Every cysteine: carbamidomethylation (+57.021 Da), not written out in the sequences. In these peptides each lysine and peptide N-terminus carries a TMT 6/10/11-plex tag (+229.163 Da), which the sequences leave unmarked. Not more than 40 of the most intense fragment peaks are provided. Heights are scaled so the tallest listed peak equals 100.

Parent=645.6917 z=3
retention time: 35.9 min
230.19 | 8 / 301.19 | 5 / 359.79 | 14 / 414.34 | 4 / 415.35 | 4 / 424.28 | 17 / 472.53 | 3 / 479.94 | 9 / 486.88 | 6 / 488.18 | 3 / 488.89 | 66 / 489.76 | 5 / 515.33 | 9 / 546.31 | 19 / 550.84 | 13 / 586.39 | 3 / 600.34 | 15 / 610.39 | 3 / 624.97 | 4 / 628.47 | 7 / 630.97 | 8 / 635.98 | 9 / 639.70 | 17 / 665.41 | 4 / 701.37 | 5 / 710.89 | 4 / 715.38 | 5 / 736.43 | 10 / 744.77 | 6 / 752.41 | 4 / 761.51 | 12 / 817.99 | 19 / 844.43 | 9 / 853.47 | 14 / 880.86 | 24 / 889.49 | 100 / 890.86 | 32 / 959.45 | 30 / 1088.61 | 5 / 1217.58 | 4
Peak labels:
301.19: b1
359.79: y3^2
414.34: b2
424.28: y4^2
479.94: b7^2 or y5-18^2
488.89: y5^2
515.33: b3
546.31: y6^2
600.34: b9-18^2 or a4
610.39: b4-18
628.47: b4
639.70: prec-18^3
701.37: y3-17
710.89: y9^2
715.38: b5
752.41: y10-18^2
761.51: y10^2
817.99: y11^2
844.43: b6
880.86: b11^2
959.45: b7
1088.61: b8
1217.58: b9
Interpretation: AITISEDEEWKR [0.99]
Modified residues: only the fixed ones
Formula: C80[13C]8H141N19[15N]2O27
Monoisotopic mass: 1934.0515 Da
Mass error: +0.9 ppm
Backbone bonds with an ion: 10 of 11
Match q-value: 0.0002
Source protein: Cytochrome P450 3A25 (Cyp3a25, O09158)
Protein positions: 117-128
Species: Mus musculus
Stretches of unproven order: W10-K11

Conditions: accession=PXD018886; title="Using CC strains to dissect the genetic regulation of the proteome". Organism of origin: Mus musculus. Experimental condition: material: liver; strain: Collaborative Cross inbred strains (mixed); mixed: 10 Collaborative Cross mice of both sexes plus pooled reference channel. Digestion enzyme: trypsin. Peptides were fragmented with CID and the spectra were recorded on Orbitrap Fusion Lumos. The fragment scans are low resolution (about ±0.5 m/z).